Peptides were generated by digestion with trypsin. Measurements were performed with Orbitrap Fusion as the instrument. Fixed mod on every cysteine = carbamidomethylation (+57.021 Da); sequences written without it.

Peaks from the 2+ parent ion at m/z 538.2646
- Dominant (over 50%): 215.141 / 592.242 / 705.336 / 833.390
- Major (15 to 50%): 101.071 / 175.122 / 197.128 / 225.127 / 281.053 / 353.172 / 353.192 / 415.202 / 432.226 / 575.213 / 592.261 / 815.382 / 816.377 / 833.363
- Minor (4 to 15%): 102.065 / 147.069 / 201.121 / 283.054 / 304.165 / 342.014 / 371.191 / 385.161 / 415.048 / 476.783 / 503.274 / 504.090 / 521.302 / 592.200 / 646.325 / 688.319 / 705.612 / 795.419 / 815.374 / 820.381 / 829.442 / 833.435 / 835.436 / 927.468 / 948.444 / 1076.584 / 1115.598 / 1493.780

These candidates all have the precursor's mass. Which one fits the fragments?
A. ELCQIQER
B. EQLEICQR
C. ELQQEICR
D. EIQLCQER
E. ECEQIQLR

D (EIQLCQER). The b and y ion matches total 4 for A, 4 for B, 5 for C, 8 for D and 1 for E.

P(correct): 99%
Interpreted peaks: 101.071 = imm Q, 175.122 = y1, 215.141 = a2, 225.127 = b2-H2O, 304.165 = y2, 353.172 = y5^2, 371.191 = b3, 432.226 = y3, 575.213 = y4-NH3, 592.242 = y4, 688.319 = y5-NH3, 705.336 = y5, 815.382 = y6-H2O, 816.377 = y6-NH3, 833.390 = y6